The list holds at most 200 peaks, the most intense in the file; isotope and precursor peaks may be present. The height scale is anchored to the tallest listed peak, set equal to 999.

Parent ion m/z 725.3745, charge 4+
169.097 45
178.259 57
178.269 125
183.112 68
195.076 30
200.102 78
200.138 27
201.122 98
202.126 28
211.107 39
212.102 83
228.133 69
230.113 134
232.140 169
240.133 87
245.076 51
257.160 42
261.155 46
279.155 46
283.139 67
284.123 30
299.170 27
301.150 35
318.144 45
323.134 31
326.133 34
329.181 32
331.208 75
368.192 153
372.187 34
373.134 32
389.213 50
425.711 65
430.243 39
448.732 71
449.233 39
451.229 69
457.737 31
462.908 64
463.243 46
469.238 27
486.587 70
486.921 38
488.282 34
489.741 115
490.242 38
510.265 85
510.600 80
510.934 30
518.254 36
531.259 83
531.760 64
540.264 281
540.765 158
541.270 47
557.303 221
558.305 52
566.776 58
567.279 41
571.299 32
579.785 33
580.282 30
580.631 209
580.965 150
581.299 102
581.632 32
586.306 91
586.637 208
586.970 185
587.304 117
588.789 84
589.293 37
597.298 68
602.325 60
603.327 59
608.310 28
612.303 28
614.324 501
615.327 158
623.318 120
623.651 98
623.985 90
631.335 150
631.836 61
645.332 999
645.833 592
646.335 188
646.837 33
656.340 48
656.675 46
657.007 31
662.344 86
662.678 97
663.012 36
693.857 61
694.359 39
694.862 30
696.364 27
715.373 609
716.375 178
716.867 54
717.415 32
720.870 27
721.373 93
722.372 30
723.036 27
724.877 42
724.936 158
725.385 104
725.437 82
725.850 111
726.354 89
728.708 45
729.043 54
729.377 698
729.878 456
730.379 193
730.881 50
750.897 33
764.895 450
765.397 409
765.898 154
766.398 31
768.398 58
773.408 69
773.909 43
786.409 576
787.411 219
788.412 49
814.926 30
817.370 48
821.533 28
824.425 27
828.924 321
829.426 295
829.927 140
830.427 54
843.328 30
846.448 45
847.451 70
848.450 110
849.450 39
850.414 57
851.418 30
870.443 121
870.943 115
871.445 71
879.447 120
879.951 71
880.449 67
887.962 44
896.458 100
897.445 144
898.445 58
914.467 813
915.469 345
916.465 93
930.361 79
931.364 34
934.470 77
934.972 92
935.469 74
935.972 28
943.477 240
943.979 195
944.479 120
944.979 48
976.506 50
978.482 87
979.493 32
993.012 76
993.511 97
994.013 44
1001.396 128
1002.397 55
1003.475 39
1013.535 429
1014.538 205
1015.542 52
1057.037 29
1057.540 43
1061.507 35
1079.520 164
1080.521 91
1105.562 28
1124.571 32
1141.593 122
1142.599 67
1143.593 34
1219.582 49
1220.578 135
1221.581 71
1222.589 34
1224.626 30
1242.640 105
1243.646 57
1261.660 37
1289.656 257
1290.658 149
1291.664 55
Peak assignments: 645.332 (b12++) | 914.467 (y9+) | 729.377 (b14++) | 715.373 (y7+) | 645.833 (b12++ isotope) | 786.409 (y8+) | 614.324 (y6+) | 729.878 (b14++ isotope) | 764.895 (b15++) | 1013.535 (y10+) | 765.397 (b15++ isotope) | 915.469 (y9+ isotope) | 828.924 (b16++) | 829.426 (b16++ isotope) | 540.264 (b10++) | 1289.656 (b12+) | 943.477 (b18++) | 557.303 (y5+) | 787.411 (y8+ isotope) | 586.637 (b17+++) | 1014.538 (y10+ isotope) | 943.979 (b18++ isotope) | 730.379 (b14++ 2nd isotope) | 646.335 (b12++ 2nd isotope) | 586.970 (b17+++ isotope) | 716.375 (y7+ isotope) | 232.140 (y2+) | 1079.520 (b10+) | 540.765 (b10++ isotope) | 615.327 (y6+ isotope) | 765.898 (b15++ 2nd isotope) | 368.192 (PAAQ internal) | 1290.658 (b12+ isotope) | 897.445 (y9-NH3+) | 829.927 (b16++ 2nd isotope) | 230.113 (QT internal) | 1141.593 (y11+) | 870.443 (b17-H2O++) | 944.479 (b18++ 2nd isotope) | 879.447 (b17++) | 587.304 (b17+++ 2nd isotope) | 870.943 (b17-H2O++ isotope) | 489.741 (b9++) | 1242.640 (y12+) | 896.458 (y9-H2O+) | 993.511 (b19++ isotope) | 662.678 (b19+++ isotope) | 916.465 (y9+ 2nd isotope) | 721.373 (b7+) | 934.972 (b18-H2O++ isotope) | 1080.521 (b10+ isotope) | 978.482 (b9+) | 240.133 (PAA internal) | 662.344 (b19+++) | 510.265 (b15+++) | 588.789 (b11++) | 531.259 (b10-H2O++) | 212.102 (QT-H2O internal) | 510.600 (b15+++ isotope) | 200.102 (AQ internal) | 934.470 (b18-H2O++) | 993.012 (b19++) | 331.208 (y3+) | 935.469 (b18-H2O++ 2nd isotope) | 871.445 (b17-H2O++ 2nd isotope) | 879.951 (b17++ isotope) | 448.732 (y9-H2O++) | 486.587 (b14+++) | 228.133 (QV internal) | 597.298 (y6-NH3+) | 1142.599 (y11+ isotope) | 880.449 (b17++ 2nd isotope) | 283.139 (AQT-H2O internal) | 425.711 (b8++) | 462.908 (b13+++) | 531.760 (b10-H2O++ isotope) | 693.857 (b13++) | 898.445 (y9-NH3+ isotope) | 768.398 (y8-H2O+) | 850.414 (b8+) | 1243.646 (y12+ isotope) | 1291.664 (b12+ 2nd isotope) | 729.043 (b21+++ isotope) | 830.427 (b16++ 3rd isotope) | 1015.542 (y10+ 2nd isotope) | 558.305 (y5+ isotope) | 730.881 (b14++ 3rd isotope) | 788.412 (y8+ 2nd isotope) | 944.979 (b18++ 3rd isotope) | 541.270 (b10++ 2nd isotope) | 279.155 (y5++) | 463.243 (b13+++ isotope) | 169.097 (PA internal) | 728.708 (b21+++) | 994.013 (b19++ 2nd isotope) | 1057.540 (b20++ isotope) | 449.233 (y9-H2O++ isotope) | 694.359 (b13++ isotope) | 490.242 (b9++ isotope) | 486.921 (b14+++ isotope) | 1261.660 (a12+) | 589.293 (b11++ isotope) | 663.012 (b19+++ 2nd isotope) | 301.150 (AQT internal) | 1061.507 (b10-H2O+) | 1143.593 (y11+ 2nd isotope) | 372.187 (AAQT internal) | 646.837 (b12++ 3rd isotope) | 579.785 (b11-H2O++) | 571.299 (y11++) | 1124.571 (y11-NH3+) | 979.493 (b9+ isotope) | 329.181 (TQV internal) | 766.398 (b15++ 3rd isotope) | 457.737 (y9++) | 580.282 (b11-H2O++ isotope) | 851.418 (b8+ isotope) | 510.934 (b15+++ 2nd isotope) | 722.372 (b7+ isotope) | 1224.626 (y12-H2O+) | 694.862 (b13++ 2nd isotope) | 284.123 (GPE internal) | 1057.037 (b20++) | 935.972 (b18-H2O++ 3rd isotope) | 720.870 (prec-H2O++++) | 200.138 (QV-CO internal) | 299.170 (VQA internal) | 469.238 (PAAQT internal)
Shortlist:
  RAEGLGHEQTPLPAAQTQVQATGPEVGR, 0.99
Molecular formula: C122H200N40O42 | Error: -1.9 ppm | Intensity explained: 79% | Bond coverage: 19 of 27 | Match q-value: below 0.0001 | Precursor neutral mass: 2897.469 Da | Order taken from the database: R1-H7, P24-E25, G27-R28
Likely also present: EVDEQMLNVQNK, 2+, precursor 723.85. Ions: 261.155 (y2+) | 389.213 (y3+) | 488.282 (y4+) | 602.325 (y5+) | 846.448 (y7+)

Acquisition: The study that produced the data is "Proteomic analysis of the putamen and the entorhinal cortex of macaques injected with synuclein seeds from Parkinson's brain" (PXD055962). Baboons were injected in the striatum with small or large alpha-synuclein proteopathic seeds purified from Parkinson's disease brains to study prion-like spreading in primates. Proteomics of the putamen (local) and entorhinal cortex (distant) was performed to assess temporal and spatial responses to seed injection. The sample: organism: Papio (baboon). The protease used was trypsin. Instrument: Orbitrap Fusion Lumos, HCD.